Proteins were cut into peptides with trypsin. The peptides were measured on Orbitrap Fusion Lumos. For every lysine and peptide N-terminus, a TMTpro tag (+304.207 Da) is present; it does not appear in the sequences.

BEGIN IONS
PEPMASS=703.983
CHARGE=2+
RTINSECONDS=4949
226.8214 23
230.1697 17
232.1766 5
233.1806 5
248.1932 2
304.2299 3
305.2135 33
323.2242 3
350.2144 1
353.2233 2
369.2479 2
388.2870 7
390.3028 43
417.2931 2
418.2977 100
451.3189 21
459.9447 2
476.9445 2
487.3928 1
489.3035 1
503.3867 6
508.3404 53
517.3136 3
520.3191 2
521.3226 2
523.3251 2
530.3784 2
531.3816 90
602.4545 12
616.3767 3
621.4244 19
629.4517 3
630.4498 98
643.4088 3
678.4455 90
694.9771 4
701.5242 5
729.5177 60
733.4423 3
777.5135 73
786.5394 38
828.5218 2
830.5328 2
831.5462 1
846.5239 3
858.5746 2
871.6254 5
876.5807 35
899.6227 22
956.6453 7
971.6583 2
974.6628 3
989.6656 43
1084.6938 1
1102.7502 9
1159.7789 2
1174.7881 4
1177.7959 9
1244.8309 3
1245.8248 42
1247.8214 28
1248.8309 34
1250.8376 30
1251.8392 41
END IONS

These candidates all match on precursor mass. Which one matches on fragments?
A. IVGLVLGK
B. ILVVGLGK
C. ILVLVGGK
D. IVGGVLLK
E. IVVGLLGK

Option B. Matching the b and y ions to the spectrum gives 9 for A, 14 for B, 10 for C, 5 for D and 8 for E.

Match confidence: 99%
Annotated peaks:
m/z 451.3189: y1
m/z 508.3404: y2
m/z 621.4244: y3
m/z 678.4455: y4
m/z 777.5135: y5
m/z 876.5807: y6
m/z 989.6656: y7
m/z 418.2977: b1
m/z 531.3816: b2
m/z 630.4498: b3
m/z 729.5177: b4
m/z 786.5394: b5
m/z 899.6227: b6
m/z 956.6453: b7
m/z 390.3028: a1
m/z 503.3867: a2
m/z 602.4545: a3
m/z 701.5242: a4
m/z 871.6254: a6
m/z 694.9771: parent-H2O^2
m/z 369.2479: int(LVVG)
m/z 305.2135: tag ion